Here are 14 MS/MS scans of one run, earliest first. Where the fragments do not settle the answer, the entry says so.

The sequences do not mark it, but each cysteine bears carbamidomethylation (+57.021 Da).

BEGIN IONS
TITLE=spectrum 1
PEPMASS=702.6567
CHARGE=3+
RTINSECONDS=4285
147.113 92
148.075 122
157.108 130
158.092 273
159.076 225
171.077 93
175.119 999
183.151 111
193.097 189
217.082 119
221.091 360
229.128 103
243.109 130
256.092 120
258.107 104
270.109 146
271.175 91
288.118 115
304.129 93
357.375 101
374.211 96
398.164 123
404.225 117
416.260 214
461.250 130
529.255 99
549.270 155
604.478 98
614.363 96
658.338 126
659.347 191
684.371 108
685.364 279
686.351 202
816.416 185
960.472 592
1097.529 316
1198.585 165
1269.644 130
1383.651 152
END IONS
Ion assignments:
y1-H2O 157.11
y1-NH3 158.09
int GT 159.08
y1 175.12
a2 193.10
int TD 217.08
b2 221.09
y2-NH3 229.13
int QN 243.11
b3-H2O 304.13
y4 404.23
y11^2 549.27
y6 614.36
y7-NH3 684.37
y8 816.42
y10 960.47
y11 1097.53
y12 1198.59
y14 1383.65
Leading candidate: YGTDGTQNATHGSDSPISAAR
Estimated probability: 90%
Protein: Nucleoside diphosphate kinase 6 (CHLRE_16g654300v5, Q69B19)
Protein positions: 111-131
Organism: Chlamydomonas reinhardtii
Measured neutral mass: 2104.948 Da

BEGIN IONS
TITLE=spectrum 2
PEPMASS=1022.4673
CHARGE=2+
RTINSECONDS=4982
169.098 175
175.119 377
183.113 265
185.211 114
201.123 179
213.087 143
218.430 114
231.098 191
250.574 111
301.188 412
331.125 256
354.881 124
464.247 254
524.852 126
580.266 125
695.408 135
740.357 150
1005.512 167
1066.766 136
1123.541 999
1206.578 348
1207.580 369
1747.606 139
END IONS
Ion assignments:
int PA 169.10
y1 175.12
b2-H2O 183.11
b2 201.12
int TE-H2O 213.09
int TE 231.10
y4 464.25
y6 740.36
y10 1123.54
y11-CH4SO 1206.58
y11-CH4SO isotope 1207.58
Leading candidate: VTETN[Deamidated]DIM[Oxidation]PASQFETTSR
Estimated probability: 75%
Other possibilities: VTETNDIM[Oxidation]PASQFETTSR with an M+1 precursor (15%)
The 1 Da shift has two readings: isotope or deamidation.
Measured neutral mass: 2042.920 Da

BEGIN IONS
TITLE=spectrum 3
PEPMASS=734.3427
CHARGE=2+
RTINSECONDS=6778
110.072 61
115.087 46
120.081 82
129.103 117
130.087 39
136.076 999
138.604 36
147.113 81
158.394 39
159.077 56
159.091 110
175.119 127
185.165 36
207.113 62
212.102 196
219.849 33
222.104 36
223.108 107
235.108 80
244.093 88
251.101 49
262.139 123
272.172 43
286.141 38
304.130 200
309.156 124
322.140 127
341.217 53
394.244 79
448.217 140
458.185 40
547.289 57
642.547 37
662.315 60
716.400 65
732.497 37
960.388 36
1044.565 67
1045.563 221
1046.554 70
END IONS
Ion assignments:
y1-H2O 129.10
y1-NH3 130.09
immonium Y 136.08
y1 147.11
b2 159.08
immonium W 159.09
int YA-CO 207.11
int SY-CO 223.11
int YA 235.11
int AGD 244.09
int SY 251.10
y2 262.14
int DAV 286.14
b3-H2O 304.13
b3 322.14
y3 448.22
y4 547.29
y5 662.32
Leading candidate: ASYAAGDAVDVWDK
Estimated probability: 99%
Measured neutral mass: 1466.671 Da

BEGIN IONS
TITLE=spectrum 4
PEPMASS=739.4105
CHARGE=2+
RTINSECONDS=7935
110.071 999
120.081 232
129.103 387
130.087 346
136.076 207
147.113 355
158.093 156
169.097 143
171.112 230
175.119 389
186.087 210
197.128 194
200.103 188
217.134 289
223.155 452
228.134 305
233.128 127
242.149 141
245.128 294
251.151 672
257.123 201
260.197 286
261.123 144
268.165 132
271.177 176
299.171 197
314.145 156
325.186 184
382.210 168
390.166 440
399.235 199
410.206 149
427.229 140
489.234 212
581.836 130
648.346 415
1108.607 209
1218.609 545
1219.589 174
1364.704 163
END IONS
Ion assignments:
y1-H2O 129.10
y1-NH3 130.09
y1 147.11
b2 171.11
int GGA 186.09
int GAA 200.10
b3 228.13
int AGI 242.15
int GGAA 257.12
y2 260.20
a4 271.18
b4 299.17
a6 399.24
b6 427.23
b14 1218.61
y15 1364.70
Leading candidate: LGGAAGIAQALGTDLK with a sodium ion in place of a proton (+21.982 Da); the site is not settled
Estimated probability: 90%
Protein: Calcium-transporting ATPase (CHLRE_02g145100v5, A0A2K3E3U6)
Protein positions: 44-59
Organism: Chlamydomonas reinhardtii
Measured neutral mass: 1476.806 Da

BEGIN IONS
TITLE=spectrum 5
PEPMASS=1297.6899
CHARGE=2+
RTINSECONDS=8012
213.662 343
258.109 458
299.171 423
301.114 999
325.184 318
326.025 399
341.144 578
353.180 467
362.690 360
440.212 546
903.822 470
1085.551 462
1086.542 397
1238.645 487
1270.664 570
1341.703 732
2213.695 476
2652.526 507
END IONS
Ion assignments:
int QVA 299.17
b4 301.11
int PDQ 341.14
y10 1085.55
y12 1270.66
y13 1341.70
Leading candidate: ADGGALEQLQVAVAGKPDQAALDEVK with an M+1 precursor
Estimated probability: 60%
Measured neutral mass: 2593.365 Da (M+1 peak)

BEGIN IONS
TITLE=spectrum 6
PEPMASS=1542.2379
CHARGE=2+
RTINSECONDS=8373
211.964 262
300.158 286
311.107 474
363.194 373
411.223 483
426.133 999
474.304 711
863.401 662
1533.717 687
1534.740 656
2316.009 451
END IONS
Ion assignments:
int DLA 300.16
b2 311.11
int PAEI 411.22
b3 426.13
y4 474.30
y7 863.40
y14 1533.72
Leading candidate: M[Oxidation]YDLAASPAEILAADGATPTKDNCDSVIR with an M+2 precursor
Estimated probability: 60%
Measured neutral mass: 3082.461 Da (M+2 peak)

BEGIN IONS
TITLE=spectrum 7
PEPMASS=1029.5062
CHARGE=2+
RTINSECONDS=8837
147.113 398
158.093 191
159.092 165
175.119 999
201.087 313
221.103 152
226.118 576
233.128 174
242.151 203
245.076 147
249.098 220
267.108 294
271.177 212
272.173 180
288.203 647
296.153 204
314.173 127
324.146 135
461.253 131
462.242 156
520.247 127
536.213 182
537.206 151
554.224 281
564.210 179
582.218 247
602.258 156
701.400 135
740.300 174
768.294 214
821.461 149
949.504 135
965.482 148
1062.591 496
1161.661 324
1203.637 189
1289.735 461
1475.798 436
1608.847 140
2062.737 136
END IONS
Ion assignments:
y1-NH3 158.09
immonium W 159.09
y1 175.12
b2 201.09
int LQ 242.15
int DE 245.08
int EH-H2O 249.10
int EH 267.11
y2-NH3 271.18
y2 288.20
int HW-CO 296.15
int HW 324.15
a5 554.22
b5-H2O 564.21
b5 582.22
a6 740.30
b6 768.29
y7 821.46
y8 949.50
y9 1062.59
y10 1161.66
y11 1289.74
y12 1475.80
Leading candidate: EADEHWQVLQLYAGELR with an M+1 precursor
Estimated probability: 99%
Protein: Uncharacterized protein (CHLRE_17g723950v5, A0A2K3CQJ3)
Protein positions: 188-204
Organism: Chlamydomonas reinhardtii
Measured neutral mass: 2056.998 Da (M+1 peak)

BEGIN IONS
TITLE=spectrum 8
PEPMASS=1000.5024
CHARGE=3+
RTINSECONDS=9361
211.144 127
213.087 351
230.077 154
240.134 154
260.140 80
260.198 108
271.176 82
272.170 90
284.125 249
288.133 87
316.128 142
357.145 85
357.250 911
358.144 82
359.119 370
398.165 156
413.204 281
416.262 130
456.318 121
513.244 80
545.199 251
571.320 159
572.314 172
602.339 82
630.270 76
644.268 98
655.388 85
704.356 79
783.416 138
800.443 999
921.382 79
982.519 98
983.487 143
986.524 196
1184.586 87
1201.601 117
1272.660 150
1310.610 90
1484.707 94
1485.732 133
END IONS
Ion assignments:
y2-NH3 271.18
int PDA 284.13
int PDAN 398.17
int PVTD 413.20
y4 416.26
int PTWGA 513.24
y5 602.34
y7-NH3 783.42
y7 800.44
y8 986.52
b11 1184.59
y10 1201.60
y11 1272.66
y13 1484.71
Leading candidate: AVESGTWEKPVTDLPDANTWPTWGALR with an M+2 precursor
Estimated probability: 90%
Protein: Dynein regulatory complex subunit 6 (DRC6, A8JHD7)
Protein positions: 29-55
Organism: Chlamydomonas reinhardtii
Measured neutral mass: 2998.485 Da (M+2 peak)

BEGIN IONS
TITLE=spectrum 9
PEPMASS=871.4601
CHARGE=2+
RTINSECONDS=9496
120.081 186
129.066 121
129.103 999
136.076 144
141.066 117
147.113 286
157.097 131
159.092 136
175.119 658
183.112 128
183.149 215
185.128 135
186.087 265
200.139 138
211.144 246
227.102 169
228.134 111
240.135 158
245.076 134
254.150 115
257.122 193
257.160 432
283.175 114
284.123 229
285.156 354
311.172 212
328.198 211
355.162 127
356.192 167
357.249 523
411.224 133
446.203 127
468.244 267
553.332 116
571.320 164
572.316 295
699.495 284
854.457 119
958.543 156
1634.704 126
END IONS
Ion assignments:
b2 129.07
y1-H2O 129.10
y1 147.11
b3 186.09
int GVA 228.13
a4 257.16
b4 285.16
a5 328.20
b5 356.19
y3 357.25
y9 958.54
Leading candidate: AGGVALDEAGVMDAKPLK
Estimated probability: 90%
Protein: Flagellar associated protein (CHLRE_14g614850v5, A0A2K3CXH6)
Protein positions: 1906-1923
Organism: Chlamydomonas reinhardtii
Measured neutral mass: 1740.906 Da

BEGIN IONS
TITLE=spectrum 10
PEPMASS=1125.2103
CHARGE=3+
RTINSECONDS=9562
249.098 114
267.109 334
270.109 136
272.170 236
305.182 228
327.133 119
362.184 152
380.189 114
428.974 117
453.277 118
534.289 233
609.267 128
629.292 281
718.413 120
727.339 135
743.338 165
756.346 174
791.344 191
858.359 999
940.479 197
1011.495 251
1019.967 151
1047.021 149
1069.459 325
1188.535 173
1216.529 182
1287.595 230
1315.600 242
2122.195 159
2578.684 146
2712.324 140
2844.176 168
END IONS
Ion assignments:
int HE-H2O 249.10
int HE 267.11
y3 305.18
int DPN 327.13
y5 534.29
y7 718.41
b6 743.34
b13^2 791.34
b7 858.36
b18-H2O^2 1019.97
b9 1069.46
a10 1188.54
b10 1216.53
a11 1287.60
b11 1315.60
Leading candidate: NDERVEDPNFVHEIAGFSYFGETAITQTGK with an M+2 precursor
Estimated probability: 90%
Protein: cGMP-dependent protein kinase (CPKG1, Q695H0)
Protein positions: 478-507
Organism: Chlamydomonas reinhardtii
Measured neutral mass: 3372.609 Da (M+2 peak)

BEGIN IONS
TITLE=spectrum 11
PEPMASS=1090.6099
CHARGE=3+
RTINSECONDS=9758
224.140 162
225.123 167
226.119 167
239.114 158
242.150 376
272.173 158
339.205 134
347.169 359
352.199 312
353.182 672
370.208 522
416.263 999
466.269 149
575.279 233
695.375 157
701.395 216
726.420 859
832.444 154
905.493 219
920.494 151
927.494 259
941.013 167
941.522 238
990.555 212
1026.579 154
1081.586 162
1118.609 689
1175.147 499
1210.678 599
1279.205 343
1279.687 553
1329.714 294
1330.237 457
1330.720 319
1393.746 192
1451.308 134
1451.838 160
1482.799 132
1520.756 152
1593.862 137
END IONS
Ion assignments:
b2-H2O 224.14
b2-NH3 225.12
int TH 239.11
b2 242.15
b3-H2O 352.20
b3-NH3 353.18
b3 370.21
y3 416.26
b4-NH3 466.27
b6-NH3 695.38
y6 701.40
y13^2 726.42
b7-NH3 832.44
y17^2 905.49
b8 920.49
y8 927.49
y18^2 941.01
y18^2 isotope 941.52
y19^2 990.56
y21-NH3^2 1081.59
y22^2 1118.61
y23^2 1175.15
y24^2 1210.68
y25^2 1279.21
y26^2 1329.71
y27^2 1393.75
y13 1451.84
b29-NH3^2 1482.80
Leading candidate: QLQLQTHALGQAVAGVSDALALRPELGDQLR with an M+1 precursor
Estimated probability: 99%
Protein: Uncharacterized protein (CHLRE_07g325751v5, A0A2K3DJH0)
Protein positions: 551-581
Organism: Chlamydomonas reinhardtii
Measured neutral mass: 3268.808 Da (M+1 peak)

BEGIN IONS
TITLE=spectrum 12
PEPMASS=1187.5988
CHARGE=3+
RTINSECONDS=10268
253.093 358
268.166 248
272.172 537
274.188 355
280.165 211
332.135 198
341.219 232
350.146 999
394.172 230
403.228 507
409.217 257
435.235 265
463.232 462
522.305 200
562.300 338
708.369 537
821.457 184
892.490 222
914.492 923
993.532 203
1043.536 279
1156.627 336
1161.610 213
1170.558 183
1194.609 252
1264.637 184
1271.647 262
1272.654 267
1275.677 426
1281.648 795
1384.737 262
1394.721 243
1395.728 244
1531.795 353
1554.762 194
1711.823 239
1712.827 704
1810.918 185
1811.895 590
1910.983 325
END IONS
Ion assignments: no assignments
Leading candidate: no peptide assigned
Measured neutral mass: 3559.775 Da

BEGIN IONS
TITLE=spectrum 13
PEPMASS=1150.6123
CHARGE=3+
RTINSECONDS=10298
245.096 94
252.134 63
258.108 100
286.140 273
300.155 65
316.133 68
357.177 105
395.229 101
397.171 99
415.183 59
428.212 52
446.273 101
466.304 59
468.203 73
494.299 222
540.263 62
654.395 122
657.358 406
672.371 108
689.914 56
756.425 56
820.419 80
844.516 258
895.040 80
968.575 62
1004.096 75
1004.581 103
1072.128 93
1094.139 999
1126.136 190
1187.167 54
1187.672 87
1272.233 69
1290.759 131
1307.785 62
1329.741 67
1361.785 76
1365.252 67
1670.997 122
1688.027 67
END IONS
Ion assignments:
int DAA 258.11
b3 286.14
int EGL 300.16
int PM[Oxidation]A 316.13
int GLDA 357.18
int EGLD 415.18
y4 446.27
y12^2 654.40
y6 672.37
y13^2 689.91
y16^2 844.52
y17^2 895.04
y18^2 968.58
y19^2 1004.10
y21-CH4SO^2 1094.14
y21^2 1126.14
y12-NH3 1290.76
y12 1307.79
y13-NH3 1361.79
y16-NH3 1671.00
y16 1688.03
Leading candidate: VEGLDAAAN[Deamidated]GIADPM[Oxidation]AFTPVLAPVAVLRPETVAR with an M+1 precursor
Estimated probability: 80%
Other possibilities: VEGLDAAANGIADPM[Oxidation]AFTPVLAPVAVLRPETVAR with an M+2 precursor (5%)
The 1 Da shift has two readings: isotope or deamidation.
Protein: Uncharacterized protein (CHLRE_12g485000v5, A8JHR6)
Protein positions: 197-230
Organism: Chlamydomonas reinhardtii
Measured neutral mass: 3448.815 Da (M+1 peak)

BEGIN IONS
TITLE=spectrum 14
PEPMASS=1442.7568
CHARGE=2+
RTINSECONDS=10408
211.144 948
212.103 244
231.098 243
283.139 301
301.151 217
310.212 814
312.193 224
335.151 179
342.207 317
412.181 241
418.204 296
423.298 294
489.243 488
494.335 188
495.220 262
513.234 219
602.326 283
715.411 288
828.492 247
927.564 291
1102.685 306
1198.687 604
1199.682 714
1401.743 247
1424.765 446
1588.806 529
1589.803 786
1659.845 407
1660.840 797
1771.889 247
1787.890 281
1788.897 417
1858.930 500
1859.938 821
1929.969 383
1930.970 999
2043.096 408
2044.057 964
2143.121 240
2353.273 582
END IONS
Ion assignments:
b2 231.10
int AGAT 301.15
int PLV 310.21
int TPL 312.19
b5-H2O 412.18
y4 418.20
int PLVL 423.30
y5 489.24
int PLVLA 494.34
b6-H2O 513.23
y6 602.33
y7 715.41
y8 828.49
y9 927.56
y12 1198.69
y12 isotope 1199.68
y16 1588.81
y16 isotope 1589.80
y17 1659.85
y17 isotope 1660.84
y18 1787.89
y18 isotope 1788.90
y19 1858.93
y19 isotope 1859.94
y20 1929.97
y20 isotope 1930.97
Leading candidate: TEAGATPLVLAAQAGMSDAAEVLLLAGADR with an M+2 precursor
Estimated probability: 60%
Other possibilities: TEAGATPLVLAAQ[Deamidated]AGMSDAAEVLLLAGADR with an M+1 precursor (30%)
The 1 Da shift has two readings: isotope or deamidation.
Protein: Uncharacterized protein (CHLRE_17g746697v5, A0A2K3CS38)
Protein positions: 294-323
Organism: Chlamydomonas reinhardtii
Measured neutral mass: 2883.499 Da (M+2 peak)

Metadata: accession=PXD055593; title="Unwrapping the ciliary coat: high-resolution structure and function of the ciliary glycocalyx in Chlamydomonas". Material from Chlamydomonas reinhardtii was analysed. Isolated cilia lysed in Tris/SDS buffer with sonication, 60 µg protein digested with trypsin and desalted; nano-LC on a 50 cm C18 column, Q Exactive HF, in-source collision-induced dissociation MS/MS for N-glycopeptide identification. Recorded for this sample: strain: M32; genotype: wild type; material: isolated cilia. Enzymatic digestion was performed using trypsin. Instrument used: Q Exactive HF. Fragmentation used: HCD.